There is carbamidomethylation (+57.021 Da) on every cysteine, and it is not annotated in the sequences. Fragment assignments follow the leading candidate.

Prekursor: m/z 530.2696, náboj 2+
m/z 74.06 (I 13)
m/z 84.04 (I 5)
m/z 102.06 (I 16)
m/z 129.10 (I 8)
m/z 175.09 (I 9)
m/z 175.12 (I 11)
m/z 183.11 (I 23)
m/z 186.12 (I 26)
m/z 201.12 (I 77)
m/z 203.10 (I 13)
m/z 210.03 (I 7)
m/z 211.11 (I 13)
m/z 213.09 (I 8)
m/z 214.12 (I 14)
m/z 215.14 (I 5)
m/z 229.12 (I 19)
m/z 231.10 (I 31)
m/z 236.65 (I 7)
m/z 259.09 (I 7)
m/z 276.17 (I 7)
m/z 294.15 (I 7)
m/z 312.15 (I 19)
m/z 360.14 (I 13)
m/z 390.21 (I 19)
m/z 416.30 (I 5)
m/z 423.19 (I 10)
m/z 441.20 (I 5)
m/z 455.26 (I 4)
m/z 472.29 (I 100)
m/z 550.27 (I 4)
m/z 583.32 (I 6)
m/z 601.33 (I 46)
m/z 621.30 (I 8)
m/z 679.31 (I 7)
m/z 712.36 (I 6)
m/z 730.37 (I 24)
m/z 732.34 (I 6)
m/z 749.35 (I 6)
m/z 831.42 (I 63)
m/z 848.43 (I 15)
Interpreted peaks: [(74.06, "immonium T"), (84.04, "immonium E-H2O"), (102.06, "a1+"), (175.12, "y1+"), (201.12, "a2+"), (203.10, "internal TE-CO"), (211.11, "b2-H2O+"), (213.09, "internal TE-H2O"), (229.12, "b2+"), (231.10, "internal TE"), (236.65, "y4++"), (259.09, "internal EE"), (276.17, "y2+"), (312.15, "b3-H2O+"), (360.14, "internal TEE"), (441.20, "b4-H2O+"), (455.26, "y4-NH3+"), (472.29, "y4+"), (583.32, "y5-H2O+"), (601.33, "y5+"), (712.36, "y6-H2O+"), (730.37, "y6+"), (831.42, "y7+")]
Suggested sequence: EVTEEPVTR (99%)
Modifications: none; Calculated monoisotopic mass: 1058.5244 Da; Precursor error: +0.2 ppm; Bond coverage: 6 of 8; Source protein: Uncharacterized protein (100117084, A0A7M7QRM4); Residues: 36-44; Neutral mass: 1058.525 Da; Residues the ladder does not order: E1-V2, P6-V7

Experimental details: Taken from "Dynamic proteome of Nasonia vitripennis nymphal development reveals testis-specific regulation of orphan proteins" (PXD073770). The sample originates from Nasonia vitripennis. The digest was prepared with trypsin. For these measurements the instrument was Q Exactive HF.